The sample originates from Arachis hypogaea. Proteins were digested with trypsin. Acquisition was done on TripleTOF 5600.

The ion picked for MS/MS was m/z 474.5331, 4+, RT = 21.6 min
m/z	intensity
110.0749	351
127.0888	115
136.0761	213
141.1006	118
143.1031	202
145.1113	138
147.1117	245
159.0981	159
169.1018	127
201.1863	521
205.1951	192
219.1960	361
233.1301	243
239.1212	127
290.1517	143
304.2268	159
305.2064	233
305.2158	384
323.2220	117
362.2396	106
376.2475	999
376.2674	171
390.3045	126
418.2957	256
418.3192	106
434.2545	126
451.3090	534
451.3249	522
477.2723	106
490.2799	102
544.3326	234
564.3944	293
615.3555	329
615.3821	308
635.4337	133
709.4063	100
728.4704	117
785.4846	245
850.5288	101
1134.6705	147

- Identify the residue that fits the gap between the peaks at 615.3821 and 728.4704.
  The residue mass of leucine or isoleucine (L/I) is 113.0841, which matches the gap of 113.0883.

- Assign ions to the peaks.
  - 451.32: y1 +K[+304.2054]
- 564.39: y2 +I
- 635.43: y3 +A
- 850.53: y5 +SQ
- 376.25: b1 +[+304.2054]-A
- 544.33: b3 +PA
- 615.38: b4 +A
- 728.47: b5 +L
- 785.48: b6 +G
- 136.08: imm. Y

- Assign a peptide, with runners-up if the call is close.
  [+304.2054]-APAALGPYSQAIK[+304.2054] (prob. 0.99)